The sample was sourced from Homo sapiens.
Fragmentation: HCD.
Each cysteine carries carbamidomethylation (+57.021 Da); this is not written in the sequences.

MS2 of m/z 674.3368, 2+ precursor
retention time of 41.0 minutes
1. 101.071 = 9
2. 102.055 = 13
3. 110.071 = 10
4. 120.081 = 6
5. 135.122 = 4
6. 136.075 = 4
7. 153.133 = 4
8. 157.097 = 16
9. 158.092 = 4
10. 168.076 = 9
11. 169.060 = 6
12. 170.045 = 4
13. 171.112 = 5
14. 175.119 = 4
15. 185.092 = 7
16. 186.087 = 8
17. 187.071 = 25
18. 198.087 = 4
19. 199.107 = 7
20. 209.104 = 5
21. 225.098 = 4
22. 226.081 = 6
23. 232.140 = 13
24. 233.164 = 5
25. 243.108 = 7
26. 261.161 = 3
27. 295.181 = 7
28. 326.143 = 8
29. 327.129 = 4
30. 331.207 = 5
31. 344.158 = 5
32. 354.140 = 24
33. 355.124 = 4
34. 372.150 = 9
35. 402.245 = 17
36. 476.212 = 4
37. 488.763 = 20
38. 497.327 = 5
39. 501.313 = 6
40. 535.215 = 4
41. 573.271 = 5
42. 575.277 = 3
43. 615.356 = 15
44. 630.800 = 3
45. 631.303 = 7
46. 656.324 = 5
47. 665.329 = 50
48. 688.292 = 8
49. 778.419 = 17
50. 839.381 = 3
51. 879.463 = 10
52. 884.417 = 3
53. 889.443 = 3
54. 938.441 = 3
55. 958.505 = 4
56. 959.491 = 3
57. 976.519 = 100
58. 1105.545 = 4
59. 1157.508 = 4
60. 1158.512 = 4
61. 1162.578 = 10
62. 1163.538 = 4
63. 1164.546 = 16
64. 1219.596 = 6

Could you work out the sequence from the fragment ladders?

The precursor sits at m/z 674.3368 with charge 2+, so the neutral mass is 1346.659 Da.

Take water plus a proton (19.018) as the start and read the y series from the C-terminus:
y1 175.119: +156.101 = R
y2 232.140: +57.021 = G
y3 331.207: +99.067 = V
y4 402.245: +71.038 = A
y5 501.313: +99.068 = V
y6 615.356: +114.043 = N
y7 778.419: +163.063 = Y
y8 879.463: +101.044 = T
y9 976.519: +97.056 = P
y11 1162.578: +186.059 = a gap consistent with A + D, or E + G
y12 1219.596: +57.018 = G
Last y ion to MH+: 128.07 = Q

The b series goes from the N-terminus, and its starting value is a proton (1.007):
b2 186.087: +185.080 = a gap consistent with A + N, or G + Q
b3 243.108: +57.021 = G
b4 372.150: +129.042 = E

It matches QGGEPTYNVAVGR, which is 1346.658 Da by calculation.

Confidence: very high
Labelled peaks: 101.071 -> a1; 102.055 -> E immonium; 136.075 -> Y immonium; 157.097 -> int VG; 158.092 -> a2; 168.076 -> b2-H2O; 169.060 -> b2-NH3; 171.112 -> int VA; 175.119 -> y1; 186.087 -> b2; 187.071 -> int GE; 199.107 -> int PT; 225.098 -> b3-H2O; 226.081 -> b3-NH3; 232.140 -> y2; 243.108 -> b3; 331.207 -> y3; 344.158 -> a4; 354.140 -> b4-H2O; 355.124 -> b4-NH3; 372.150 -> b4; 402.245 -> y4; 476.212 -> int PTYN; 488.763 -> y9++; 501.313 -> y5; 575.277 -> int PTYNV; 615.356 -> y6; 665.329 -> p-H2O++; 778.419 -> y7; 879.463 -> y8; 958.505 -> y9-H2O; 959.491 -> y9-NH3; 976.519 -> y9; 1162.578 -> y11; 1219.596 -> y12